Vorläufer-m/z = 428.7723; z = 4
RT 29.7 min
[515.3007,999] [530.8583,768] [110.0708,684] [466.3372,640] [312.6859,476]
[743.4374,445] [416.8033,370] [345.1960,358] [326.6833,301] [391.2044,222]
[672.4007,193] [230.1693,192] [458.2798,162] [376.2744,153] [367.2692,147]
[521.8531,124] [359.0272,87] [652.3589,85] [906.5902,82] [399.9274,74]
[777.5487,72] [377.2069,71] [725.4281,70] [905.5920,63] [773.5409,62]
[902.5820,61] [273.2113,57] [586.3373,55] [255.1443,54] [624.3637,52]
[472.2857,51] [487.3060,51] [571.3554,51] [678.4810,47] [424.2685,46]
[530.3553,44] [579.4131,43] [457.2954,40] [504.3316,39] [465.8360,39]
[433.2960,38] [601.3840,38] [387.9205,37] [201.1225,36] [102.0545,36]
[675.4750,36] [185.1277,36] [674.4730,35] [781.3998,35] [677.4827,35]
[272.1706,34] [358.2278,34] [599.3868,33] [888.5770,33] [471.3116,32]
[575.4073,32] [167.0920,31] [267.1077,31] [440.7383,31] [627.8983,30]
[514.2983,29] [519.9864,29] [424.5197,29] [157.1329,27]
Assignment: (+229.16)-DIGHEVVK(+229.16)K(+229.16)
Probability correct: 99%
Mods: a TMT 6/10/11-plex tag on the N-terminus, a TMT 6/10/11-plex tag on K8 and a TMT 6/10/11-plex tag on K9 | Molecular formula: C69[13C]12H137N16[15N]3O20 | Calculated mass: 1711.0601 Da | Precursor error: +0.0 ppm | Matched intensity: 68% | Cleavages seen: 8 of 8 | Protein match: Hydroxysteroid 17-beta dehydrogenase 4 (HSD17B4, A0ABI7YI61) | Location: 666-674 | Protein's organism: Felis catus | Observed mass: 1711.060 Da
Explained peaks: 102.0545 = immonium E | 110.0708 = immonium H | 230.1693 = whole tag | 267.1077 = internal HE | 326.6833 = b_4^2+ | 345.1960 = b_1 | 367.2692 = y_2^2+ | 376.2744 = y_1 | 391.2044 = b_5^2+ | 399.9274 = y_6^3+ | 416.8033 = y_3^2+ | 424.2685 = precursor-H2O^4+ | 424.5197 = precursor-H2O^4+ isotope | 440.7383 = b_6^2+ | 458.2798 = b_2 | 466.3372 = y_4^2+ | 487.3060 = a_3 | 515.3007 = b_3 | 521.8531 = y_5-H2O^2+ | 530.8583 = y_5^2+ | 571.3554 = precursor^3+ | 599.3868 = y_6^2+ | 624.3637 = a_4 | 627.8983 = y_7^2+ | 652.3589 = b_4 | 781.3998 = b_5

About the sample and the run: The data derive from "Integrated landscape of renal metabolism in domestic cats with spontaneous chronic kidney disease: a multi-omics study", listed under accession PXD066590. The sample originates from Felis catus. Sample conditions: material: kidney cortex. The proteins underwent trypsin digestion. For these measurements the instrument was Orbitrap Fusion Lumos.